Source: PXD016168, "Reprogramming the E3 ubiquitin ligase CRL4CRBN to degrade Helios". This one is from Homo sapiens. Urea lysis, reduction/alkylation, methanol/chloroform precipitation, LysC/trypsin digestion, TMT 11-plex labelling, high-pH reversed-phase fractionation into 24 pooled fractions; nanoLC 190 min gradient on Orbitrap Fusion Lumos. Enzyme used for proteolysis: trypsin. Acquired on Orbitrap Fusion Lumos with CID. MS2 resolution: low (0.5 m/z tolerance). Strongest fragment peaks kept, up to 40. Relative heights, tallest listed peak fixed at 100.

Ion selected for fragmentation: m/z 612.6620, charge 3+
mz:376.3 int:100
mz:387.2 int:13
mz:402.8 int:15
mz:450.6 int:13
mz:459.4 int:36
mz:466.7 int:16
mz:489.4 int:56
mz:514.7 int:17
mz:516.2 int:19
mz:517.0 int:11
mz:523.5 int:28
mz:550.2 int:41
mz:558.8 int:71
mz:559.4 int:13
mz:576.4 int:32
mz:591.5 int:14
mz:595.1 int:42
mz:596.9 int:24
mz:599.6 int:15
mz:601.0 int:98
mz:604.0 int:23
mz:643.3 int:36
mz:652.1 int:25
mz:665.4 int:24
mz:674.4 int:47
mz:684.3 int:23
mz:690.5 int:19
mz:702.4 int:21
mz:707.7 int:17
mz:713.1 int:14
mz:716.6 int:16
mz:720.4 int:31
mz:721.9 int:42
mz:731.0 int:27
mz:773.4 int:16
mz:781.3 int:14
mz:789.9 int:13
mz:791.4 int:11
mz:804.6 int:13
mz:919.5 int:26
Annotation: {"376.3": "y(1)", "489.4": "y(2)", "576.4": "y(3)", "690.5": "y(4)", "804.6": "y(5)", "402.8": "y(5)++", "459.4": "y(6)++", "523.5": "y(7)++", "558.8": "y(8)++", "652.1": "y(10)++", "716.6": "y(11)++", "789.9": "y(12)++", "720.4": "b(6)", "791.4": "b(7)", "919.5": "b(8)", "674.4": "b(12)++", "731.0": "b(13)++", "702.4": "b(6)-H2O", "773.4": "b(7)-H2O", "665.4": "b(12)-H2O++", "721.9": "b(13)-H2O++", "387.2": "b(3)-H2O or b(7)-H2O++"}
Putative IDs:
* EQFESVAQLNNSLK[+229.1629] - 0.99
Chemical formula: C77[13C]4H131N20[15N]O27
Theoretical neutral mass: 1834.9628 Da
Precursor error: +0.8 ppm
Cleavages seen: 11 of 13
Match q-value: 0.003
Protein: Nesprin-2 (SYNE2, Q8WXH0)
Residues: 1988-2001
Measured neutral mass: 1834.964 Da